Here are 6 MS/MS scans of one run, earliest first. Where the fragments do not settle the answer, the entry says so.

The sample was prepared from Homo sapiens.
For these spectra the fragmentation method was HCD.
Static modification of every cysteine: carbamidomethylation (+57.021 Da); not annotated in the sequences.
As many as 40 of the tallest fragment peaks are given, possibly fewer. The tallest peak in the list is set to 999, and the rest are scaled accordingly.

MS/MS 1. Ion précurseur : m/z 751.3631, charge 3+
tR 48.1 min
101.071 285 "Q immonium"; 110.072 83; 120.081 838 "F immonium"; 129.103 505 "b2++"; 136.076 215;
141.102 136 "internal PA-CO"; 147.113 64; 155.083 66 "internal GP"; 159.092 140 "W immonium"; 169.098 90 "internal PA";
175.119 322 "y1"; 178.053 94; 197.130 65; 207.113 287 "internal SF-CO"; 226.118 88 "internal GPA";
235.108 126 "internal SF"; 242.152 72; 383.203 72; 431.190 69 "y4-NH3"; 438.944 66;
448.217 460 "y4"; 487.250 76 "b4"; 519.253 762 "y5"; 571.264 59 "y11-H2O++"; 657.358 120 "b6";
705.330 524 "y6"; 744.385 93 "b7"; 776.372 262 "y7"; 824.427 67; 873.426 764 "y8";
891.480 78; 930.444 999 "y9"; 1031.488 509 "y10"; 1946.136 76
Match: KKDDGISFSNQTGPAWAGSER picked at isotope +1
Reliability: probable, 90%
Also possible: none close

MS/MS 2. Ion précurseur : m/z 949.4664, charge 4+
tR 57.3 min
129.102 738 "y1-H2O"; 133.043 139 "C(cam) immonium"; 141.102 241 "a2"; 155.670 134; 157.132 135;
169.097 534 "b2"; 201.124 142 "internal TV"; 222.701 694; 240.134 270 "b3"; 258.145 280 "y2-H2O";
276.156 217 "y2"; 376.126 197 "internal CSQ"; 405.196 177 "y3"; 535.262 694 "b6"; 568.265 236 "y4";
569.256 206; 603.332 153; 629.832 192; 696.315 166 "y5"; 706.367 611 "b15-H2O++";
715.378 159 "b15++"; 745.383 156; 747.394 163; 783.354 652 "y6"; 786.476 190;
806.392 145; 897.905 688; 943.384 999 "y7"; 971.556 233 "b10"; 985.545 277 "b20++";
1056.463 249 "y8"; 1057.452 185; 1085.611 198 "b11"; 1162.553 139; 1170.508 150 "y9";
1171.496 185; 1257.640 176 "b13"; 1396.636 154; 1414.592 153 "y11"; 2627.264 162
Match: PAAASHPLLLNGDATVAQKNPGSVAEN(deam)NLCSQYEEK
Reliability: unlikely, 35%
Also possible: PAAASHPLLLNGDATVAQKNPGSVAENNLCSQYEEK picked at isotope +1 (unlikely, 30%); PAAASHPLLLNGDATVAQKNPGSVAENN(deam)LCSQYEEK (unlikely, 15%); PAAASHPLLLNGDATVAQKN(deam)PGSVAENNLCSQYEEK (unlikely, 5%)

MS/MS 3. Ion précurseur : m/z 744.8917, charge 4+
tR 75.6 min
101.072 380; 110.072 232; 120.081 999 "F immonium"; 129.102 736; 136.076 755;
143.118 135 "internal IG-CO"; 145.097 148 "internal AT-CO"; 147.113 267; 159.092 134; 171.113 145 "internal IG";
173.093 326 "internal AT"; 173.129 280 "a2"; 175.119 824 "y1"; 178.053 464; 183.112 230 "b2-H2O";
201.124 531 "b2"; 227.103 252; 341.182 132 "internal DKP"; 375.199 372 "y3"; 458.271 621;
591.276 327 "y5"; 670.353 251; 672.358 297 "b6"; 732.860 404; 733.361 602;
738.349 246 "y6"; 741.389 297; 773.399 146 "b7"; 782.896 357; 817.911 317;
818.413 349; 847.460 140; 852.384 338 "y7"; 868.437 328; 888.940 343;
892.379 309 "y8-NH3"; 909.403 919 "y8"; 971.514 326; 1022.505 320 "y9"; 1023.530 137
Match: TVDKDITLTNDKPATAIGVIGNFTDAER picked at isotope +1
Reliability: probable, 90%
Also possible: none close

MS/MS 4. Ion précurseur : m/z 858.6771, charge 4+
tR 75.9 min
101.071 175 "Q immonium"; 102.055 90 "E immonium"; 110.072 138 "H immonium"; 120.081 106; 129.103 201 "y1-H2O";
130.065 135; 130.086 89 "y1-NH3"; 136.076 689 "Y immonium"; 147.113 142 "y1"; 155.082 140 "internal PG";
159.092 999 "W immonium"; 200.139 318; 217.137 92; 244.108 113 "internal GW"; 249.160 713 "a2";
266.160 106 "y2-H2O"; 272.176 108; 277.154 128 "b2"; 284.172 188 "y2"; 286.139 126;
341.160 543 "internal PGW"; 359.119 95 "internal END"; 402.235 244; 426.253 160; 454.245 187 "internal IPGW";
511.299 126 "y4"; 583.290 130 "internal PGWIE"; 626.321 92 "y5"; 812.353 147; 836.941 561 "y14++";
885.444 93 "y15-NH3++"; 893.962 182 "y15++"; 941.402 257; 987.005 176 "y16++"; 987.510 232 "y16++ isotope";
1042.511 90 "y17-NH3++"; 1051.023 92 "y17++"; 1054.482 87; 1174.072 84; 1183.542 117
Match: YIPGWIENDEIQWNPPRPEINKDDVQHK picked at isotope +1
Reliability: probable, 90%
Also possible: none close

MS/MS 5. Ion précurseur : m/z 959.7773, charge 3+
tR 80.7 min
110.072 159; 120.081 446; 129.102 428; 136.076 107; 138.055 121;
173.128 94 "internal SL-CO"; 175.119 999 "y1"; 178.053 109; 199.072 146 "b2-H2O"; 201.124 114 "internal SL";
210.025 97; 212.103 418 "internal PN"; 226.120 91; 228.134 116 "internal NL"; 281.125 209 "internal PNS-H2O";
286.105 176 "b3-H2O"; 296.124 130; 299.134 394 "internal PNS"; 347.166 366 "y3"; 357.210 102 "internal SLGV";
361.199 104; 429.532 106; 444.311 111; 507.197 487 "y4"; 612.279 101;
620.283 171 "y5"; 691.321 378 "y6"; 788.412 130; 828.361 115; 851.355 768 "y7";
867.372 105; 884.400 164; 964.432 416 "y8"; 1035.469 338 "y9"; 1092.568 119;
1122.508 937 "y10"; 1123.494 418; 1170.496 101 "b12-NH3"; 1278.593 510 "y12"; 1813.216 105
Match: DTSPSEGTNLNAPNSLGVSALCAICGDR picked at isotope +1
Reliability: probable, 85%
Also possible: none close

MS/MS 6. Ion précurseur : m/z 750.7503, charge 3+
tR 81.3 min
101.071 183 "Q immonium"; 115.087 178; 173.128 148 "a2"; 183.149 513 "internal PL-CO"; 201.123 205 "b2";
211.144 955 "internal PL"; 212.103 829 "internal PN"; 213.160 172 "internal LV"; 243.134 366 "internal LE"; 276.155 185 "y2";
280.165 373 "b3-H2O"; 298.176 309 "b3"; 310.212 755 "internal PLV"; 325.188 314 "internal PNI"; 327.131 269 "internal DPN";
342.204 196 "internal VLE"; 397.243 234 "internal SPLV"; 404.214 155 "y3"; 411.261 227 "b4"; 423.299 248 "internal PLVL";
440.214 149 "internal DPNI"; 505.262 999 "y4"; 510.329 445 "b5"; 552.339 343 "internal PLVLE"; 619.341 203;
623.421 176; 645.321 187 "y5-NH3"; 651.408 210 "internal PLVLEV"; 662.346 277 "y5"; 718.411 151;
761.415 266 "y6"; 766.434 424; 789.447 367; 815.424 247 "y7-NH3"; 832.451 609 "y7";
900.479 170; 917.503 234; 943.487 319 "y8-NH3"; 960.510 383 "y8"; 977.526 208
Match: LSPLVLEVDPNIQAVR(cit)TQEK
Reliability: confident, 99%
Also possible: none close